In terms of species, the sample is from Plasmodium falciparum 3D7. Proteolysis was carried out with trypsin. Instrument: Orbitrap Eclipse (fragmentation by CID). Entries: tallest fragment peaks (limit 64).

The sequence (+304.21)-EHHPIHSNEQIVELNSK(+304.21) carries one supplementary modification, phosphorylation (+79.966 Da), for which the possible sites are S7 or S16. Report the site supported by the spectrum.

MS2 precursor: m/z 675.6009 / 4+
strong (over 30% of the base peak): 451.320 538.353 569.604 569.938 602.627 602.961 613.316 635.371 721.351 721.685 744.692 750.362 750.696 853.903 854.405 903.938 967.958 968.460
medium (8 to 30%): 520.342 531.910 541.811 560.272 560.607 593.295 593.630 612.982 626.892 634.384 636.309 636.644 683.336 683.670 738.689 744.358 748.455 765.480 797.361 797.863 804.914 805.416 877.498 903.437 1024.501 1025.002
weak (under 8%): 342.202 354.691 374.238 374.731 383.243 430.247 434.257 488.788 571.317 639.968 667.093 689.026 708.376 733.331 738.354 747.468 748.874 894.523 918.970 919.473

Checked against y2 at 538.353, b11^3 at 569.604 and b12^3 at 602.627: S7 fits, no fit for S16. Site: S7. Peptide: (+304.21)-EHHPIHS(+79.97)NEQIVELNSK(+304.21).

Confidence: firm, 99%
Interpreted peaks: 342.20 -> int IVE, 354.69 -> b3^2, 374.24 -> y4-H2O^2, 374.73 -> y4-NH3^2, 383.24 -> y4^2, 434.26 -> b1, 451.32 -> y1, 488.79 -> y6-NH3^2, 520.34 -> y2-H2O, 531.91 -> b10^3, 538.35 -> y2, 569.60 -> b11^3, 569.94 -> b11^3+i, 571.32 -> b2, 602.63 -> b12^3, 602.96 -> b12^3+i, 634.38 -> y3-H2O, 635.37 -> y3-NH3, 683.34 -> b14^3, 683.67 -> b14^3+i, 708.38 -> b3, 721.35 -> b15^3, 721.69 -> b15^3+i, 733.33 -> b9^2, 747.47 -> y4-H2O, 748.46 -> y4-NH3, 750.36 -> b16^3, 750.70 -> b16^3+i, 765.48 -> y4, 797.36 -> b10^2, 797.86 -> b10^2+i, 804.91 -> b11-H3PO4^2, 805.42 -> b11-H3PO4^2+i, 853.90 -> b11^2, 854.41 -> b11^2+i, 877.50 -> y5-NH3, 894.52 -> y5, 903.44 -> b12^2, 903.94 -> b12^2+i, 918.97 -> b13-H3PO4^2, 919.47 -> b13-H3PO4^2+i, 967.96 -> b13^2, 968.46 -> b13^2+i, 1024.50 -> b14^2, 1025.00 -> b14^2+i